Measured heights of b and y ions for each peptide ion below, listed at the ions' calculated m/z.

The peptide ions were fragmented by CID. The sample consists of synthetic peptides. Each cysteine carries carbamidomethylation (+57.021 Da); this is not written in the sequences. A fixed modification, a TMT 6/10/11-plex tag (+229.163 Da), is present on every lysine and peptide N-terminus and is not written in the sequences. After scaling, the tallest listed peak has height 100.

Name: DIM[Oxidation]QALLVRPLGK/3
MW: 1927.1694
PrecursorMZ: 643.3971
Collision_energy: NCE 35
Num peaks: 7
345.197 100 b1
433.297 100 y2
458.281 50 b2
598.408 50 y9²⁺
662.437 100 y10²⁺
792.497 100 y12²⁺
917.496 50 b6

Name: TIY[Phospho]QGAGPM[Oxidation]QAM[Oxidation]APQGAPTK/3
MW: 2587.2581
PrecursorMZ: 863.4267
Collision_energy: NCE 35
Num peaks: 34
376.276 8 y1
415.750 2 y6²⁺
444.302 4 b2
464.277 45 y7²⁺
477.323 2 y2
499.795 8 y8²⁺
573.313 12 y9²⁺
574.376 100 y3
608.831 6 y10²⁺
645.413 10 y4
672.861 6 y11²⁺
687.332 8 b3
702.435 28 y5
794.905 8 y13²⁺
815.390 16 b4
823.416 36 y14²⁺
830.493 11 y6
872.412 3 b5
887.445 7 y16²⁺
927.546 68 y7
943.449 32 b6
951.474 3 y17²⁺
998.583 18 y8
1000.470 18 b7
1072.989 6 y18²⁺
1097.523 1 b8
1145.619 7 y9
1216.656 3 y10
1244.558 6 b9
1372.617 6 b10
1443.654 7 b11
1590.689 9 b12
1645.824 1 y14
1661.727 26 b13

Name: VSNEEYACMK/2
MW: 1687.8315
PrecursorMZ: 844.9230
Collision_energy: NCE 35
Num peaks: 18
329.239 33 b1
376.276 33 y1
416.271 16 b2
507.316 28 y2
530.314 22 b3
659.356 61 b4
667.347 63 y3
738.384 68 y4
788.399 86 b5
901.447 82 y5
951.462 56 b6
1022.499 47 b7
1030.490 63 y6
1159.532 23 y7
1182.530 29 b8
1273.575 26 y8
1313.570 19 b9
1360.607 100 y9

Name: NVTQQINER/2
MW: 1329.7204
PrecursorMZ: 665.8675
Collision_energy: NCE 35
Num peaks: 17
304.162 5 y2
344.213 67 b1
418.204 16 y3
443.282 63 b2
444.730 7 y7²⁺
494.265 1 y8²⁺
531.289 21 y4
544.329 42 b3
659.347 12 y5
672.388 26 b4
787.406 23 y6
800.446 82 b5
888.453 100 y7
913.530 62 b6
987.522 49 y8
1027.573 26 b7
1156.616 77 b8

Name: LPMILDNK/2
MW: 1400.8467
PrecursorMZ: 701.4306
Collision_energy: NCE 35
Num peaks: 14
343.254 41 b1
376.276 4 y1
490.319 51 y2
530.307 7 y7²⁺
571.348 7 b3
605.346 11 y3
684.432 10 b4
718.430 12 y4
797.516 5 b5
831.514 7 y5
912.543 40 b6
962.554 2 y6
1026.586 2 b7
1059.607 100 y7

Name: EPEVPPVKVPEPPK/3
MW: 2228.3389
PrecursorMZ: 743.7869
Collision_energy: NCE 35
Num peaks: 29
285.694 2 y3²⁺
359.213 29 b1
376.276 27 y1
456.266 1 b2
473.328 9 y2
570.381 70 y3
585.308 18 b3
626.905 8 y7²⁺
667.908 66 b8²⁺
676.439 2 y8²⁺
684.377 34 b4
699.424 3 y4
717.442 100 b9²⁺
724.966 4 y9²⁺
765.968 2 b10²⁺
773.492 68 y10²⁺
781.429 2 b5
796.477 50 y5
823.026 10 y11²⁺
830.490 52 b11²⁺
879.016 7 b12²⁺
887.548 1 y12²⁺
895.545 11 y6
927.542 1 b13²⁺
936.074 68 y13²⁺
977.551 10 b7
1252.803 2 y7
1448.924 1 y9
1545.977 1 y10

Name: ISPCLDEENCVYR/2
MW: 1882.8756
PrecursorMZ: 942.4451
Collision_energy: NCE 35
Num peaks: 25
338.182 2 y2
343.254 21 b1
430.286 33 b2
437.251 2 y3
597.281 5 y4
679.279 6 y10²⁺
687.370 10 b4
711.324 34 y5
727.806 5 y11²⁺
771.322 4 y12²⁺
800.454 15 b5
840.367 26 y6
915.481 97 b6
969.409 100 y7
1044.523 20 b7
1084.436 19 y8
1173.566 23 b8
1197.521 10 y9
1287.609 7 b9
1357.551 8 y10
1447.640 4 b10
1454.604 66 y11
1541.636 63 y12
1546.708 8 b11
1709.771 9 b12

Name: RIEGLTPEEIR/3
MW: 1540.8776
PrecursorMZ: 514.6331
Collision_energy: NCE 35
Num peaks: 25
175.119 8 y1
193.639 2 b1²⁺
288.203 61 y2
314.703 11 b3²⁺
322.174 7 y5²⁺
343.213 4 b4²⁺
372.698 2 y6²⁺
386.271 3 b1
399.755 5 b5²⁺
417.246 8 y3
450.279 11 b6²⁺
498.806 2 b7²⁺
499.355 11 b2
546.288 4 y4
563.327 43 b8²⁺
627.848 100 b9²⁺
628.398 96 b3
643.341 26 y5
684.390 8 b10²⁺
685.419 8 b4
744.389 4 y6
798.503 3 b5
857.473 1 y7
899.551 6 b6
914.494 5 y8

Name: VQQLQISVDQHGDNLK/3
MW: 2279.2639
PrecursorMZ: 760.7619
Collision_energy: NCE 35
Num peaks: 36
302.205 2 y3²⁺
329.239 8 b1
359.718 2 y4²⁺
376.276 40 y1
456.759 31 y6²⁺
457.297 26 b2
489.360 19 y2
520.788 15 y7²⁺
578.301 14 y8²⁺
585.356 27 b3
603.403 51 y3
627.836 10 y9²⁺
671.352 18 y10²⁺
698.440 21 b4
718.430 28 y4
727.894 10 y11²⁺
753.417 6 b11²⁺
775.451 100 y5
781.928 10 b12²⁺
791.923 4 y12²⁺
826.498 33 b5
839.442 14 b13²⁺
848.465 4 y13²⁺
896.463 23 b14²⁺
912.510 31 y6
939.582 37 b6
953.005 23 b15²⁺
976.524 7 y15²⁺
1026.615 18 b7
1040.569 3 y7
1125.683 7 b8
1155.596 13 y8
1240.710 50 b9
1254.664 3 y9
1341.696 7 y10
1368.768 23 b10

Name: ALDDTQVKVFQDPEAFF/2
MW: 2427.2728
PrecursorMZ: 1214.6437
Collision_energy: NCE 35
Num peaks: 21
529.318 5 b3
610.287 5 y5
644.345 7 b4
665.393 2 b8²⁺
714.927 3 b9²⁺
788.461 2 b10²⁺
852.490 7 b11²⁺
873.452 2 b6
910.004 100 b12²⁺
972.520 3 b7
1023.051 12 b14²⁺
1058.570 7 b15²⁺
1132.104 22 b16²⁺
1329.778 3 b8
1428.846 5 b9
1456.767 2 y10
1575.915 3 b10
1703.973 3 b11
1784.942 5 y13
1819.000 12 b12
1899.969 3 y14

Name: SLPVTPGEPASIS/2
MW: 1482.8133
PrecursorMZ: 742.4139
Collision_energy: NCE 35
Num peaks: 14
317.202 4 b1
377.203 2 y4
430.286 20 b2
474.256 50 y5
603.298 2 y6
626.407 86 b4
660.320 2 y7
727.455 84 b5
757.373 70 y8
858.420 82 y9
1010.572 100 b8
1054.542 24 y11
1178.662 4 b10
1265.694 2 b11

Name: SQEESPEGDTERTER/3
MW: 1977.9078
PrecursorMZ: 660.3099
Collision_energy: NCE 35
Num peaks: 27
281.159 19 y4²⁺
317.202 4 b1
396.204 100 y6²⁺
405.209 9 y3
445.261 8 b2
453.717 2 y7²⁺
482.228 69 y8²⁺
546.749 3 y9²⁺
561.310 2 y4
574.303 25 b3
595.276 12 y10²⁺
638.792 82 y11²⁺
703.346 63 b4
767.834 6 y13²⁺
787.860 5 b12²⁺
790.378 32 b5
791.401 14 y6
831.864 4 y14²⁺
838.384 4 b13²⁺
902.905 100 b14²⁺
963.449 1 y8
1016.473 23 b7
1073.495 1 b8
1092.492 2 y9
1188.522 31 b9
1189.544 18 y10
1418.612 9 b11

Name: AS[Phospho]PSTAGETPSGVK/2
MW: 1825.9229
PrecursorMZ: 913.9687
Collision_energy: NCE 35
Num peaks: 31
301.207 9 b1
376.276 33 y1
468.206 29 b2
473.774 12 y7²⁺
475.344 5 y2
532.366 10 y3
537.803 4 y9²⁺
588.327 2 y10²⁺
619.398 8 y4
631.843 6 y11²⁺
652.290 6 b4
680.370 3 y12²⁺
716.450 60 y5
753.338 4 b5
763.869 5 y13²⁺
817.498 52 y6
824.375 9 b6
881.397 47 b7
946.541 6 y7
1003.562 32 y8
1010.439 22 b8
1074.599 26 y9
1111.487 6 b9
1175.647 12 y10
1208.540 2 b10
1262.679 3 y11
1295.572 2 b11
1352.593 3 b12
1359.732 100 y12
1451.662 9 b13
1526.730 2 y13